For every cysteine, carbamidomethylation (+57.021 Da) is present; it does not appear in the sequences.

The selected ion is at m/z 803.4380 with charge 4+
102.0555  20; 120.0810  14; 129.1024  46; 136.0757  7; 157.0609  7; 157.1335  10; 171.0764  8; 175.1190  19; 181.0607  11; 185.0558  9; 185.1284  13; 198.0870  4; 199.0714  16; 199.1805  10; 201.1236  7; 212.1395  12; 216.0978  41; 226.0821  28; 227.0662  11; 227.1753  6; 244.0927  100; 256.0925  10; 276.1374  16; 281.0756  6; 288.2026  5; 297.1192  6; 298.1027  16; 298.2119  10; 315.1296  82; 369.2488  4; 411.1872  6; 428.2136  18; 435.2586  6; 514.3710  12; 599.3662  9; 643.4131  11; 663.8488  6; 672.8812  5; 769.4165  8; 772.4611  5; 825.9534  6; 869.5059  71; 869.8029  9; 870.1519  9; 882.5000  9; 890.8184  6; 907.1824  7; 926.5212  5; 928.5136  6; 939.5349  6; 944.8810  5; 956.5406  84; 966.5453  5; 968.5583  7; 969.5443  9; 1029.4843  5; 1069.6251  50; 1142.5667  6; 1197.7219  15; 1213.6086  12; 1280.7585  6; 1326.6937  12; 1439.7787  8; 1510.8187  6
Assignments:
175.1190 → y1
288.2026 → y2
514.3710 → y4
643.4131 → y5
772.4611 → y6
869.5059 → y7
435.2586 → y7 2+
956.5406 → y8
1069.6251 → y9
1197.7219 → y10
599.3662 → y10 2+
672.8812 → y11 2+
890.8184 → y23 3+
928.5136 → y24 3+
244.0927 → b2
315.1296 → b3
428.2136 → b4
1280.7585 → y11-CH4SO
226.0821 → b2-H2O
227.0662 → b2-NH3
297.1192 → b3-H2O
298.1027 → b3-NH3
411.1872 → b4-NH3
216.0978 → a2
157.1335 → internal AL-CO
185.1284 → internal AL
199.1805 → internal LI-CO
201.1236 → internal SL
227.1753 → internal LI
276.1374 → internal M(+15.99)K
298.2119 → internal ALI
369.2488 → internal ALIA
102.0555 → imm(E)
Peptide call: NEALIALLREGESLEDLM(+15.99)KLSPEELLLR (99%)
Mods: oxidation on M18
Formula: C140H240N36O47S
Share of listed intensity explained: 71%
Bond coverage: 14 of 27
Source protein: Plastin-2 (LCP1, P13796)
Residues: 245-272
Taxon: Homo sapiens

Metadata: Sample source (organism): Homo sapiens. Sample conditions: material: peripheral blood mononuclear cells; treatment: inflammatory stimulation; extract: cytoplasmic protein fraction; method: Q Exactive, shotgun LC-MS/MS. The protein sample was treated with trypsin for digestion. Frag. method: HCD.